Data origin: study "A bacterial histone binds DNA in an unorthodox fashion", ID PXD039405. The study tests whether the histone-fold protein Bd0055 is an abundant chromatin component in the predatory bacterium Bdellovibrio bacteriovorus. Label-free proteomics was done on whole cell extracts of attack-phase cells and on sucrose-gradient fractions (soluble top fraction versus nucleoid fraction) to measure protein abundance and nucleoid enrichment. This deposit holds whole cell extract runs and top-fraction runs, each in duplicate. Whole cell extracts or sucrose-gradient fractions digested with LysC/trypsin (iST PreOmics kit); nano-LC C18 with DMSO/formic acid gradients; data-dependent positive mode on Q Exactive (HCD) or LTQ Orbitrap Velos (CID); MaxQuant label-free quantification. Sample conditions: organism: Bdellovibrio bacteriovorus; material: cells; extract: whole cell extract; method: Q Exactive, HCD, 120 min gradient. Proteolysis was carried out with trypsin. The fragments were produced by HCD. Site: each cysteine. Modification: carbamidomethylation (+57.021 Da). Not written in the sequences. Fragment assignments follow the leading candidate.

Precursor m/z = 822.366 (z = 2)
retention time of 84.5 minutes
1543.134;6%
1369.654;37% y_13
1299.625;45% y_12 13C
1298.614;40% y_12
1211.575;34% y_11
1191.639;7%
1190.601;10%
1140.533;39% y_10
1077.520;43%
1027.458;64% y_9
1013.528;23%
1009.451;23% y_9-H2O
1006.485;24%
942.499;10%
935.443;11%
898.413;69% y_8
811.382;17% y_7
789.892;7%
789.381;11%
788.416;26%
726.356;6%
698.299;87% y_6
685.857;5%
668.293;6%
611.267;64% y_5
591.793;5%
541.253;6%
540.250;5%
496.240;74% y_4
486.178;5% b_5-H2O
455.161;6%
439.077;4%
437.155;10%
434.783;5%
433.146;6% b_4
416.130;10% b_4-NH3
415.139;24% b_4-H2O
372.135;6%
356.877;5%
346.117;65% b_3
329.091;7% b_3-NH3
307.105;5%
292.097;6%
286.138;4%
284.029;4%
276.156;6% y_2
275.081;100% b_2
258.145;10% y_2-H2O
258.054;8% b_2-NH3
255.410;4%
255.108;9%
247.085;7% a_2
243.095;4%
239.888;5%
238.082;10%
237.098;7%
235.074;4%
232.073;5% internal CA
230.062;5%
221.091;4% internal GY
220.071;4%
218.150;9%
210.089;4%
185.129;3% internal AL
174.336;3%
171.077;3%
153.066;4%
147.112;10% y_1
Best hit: NCASALESISN(deam)GYEK, firm
Modifications: deamidation on N11 | Neutral mass: 1642.717 Da | Order not fixed by the main ion series: N1-C2, G12-Y13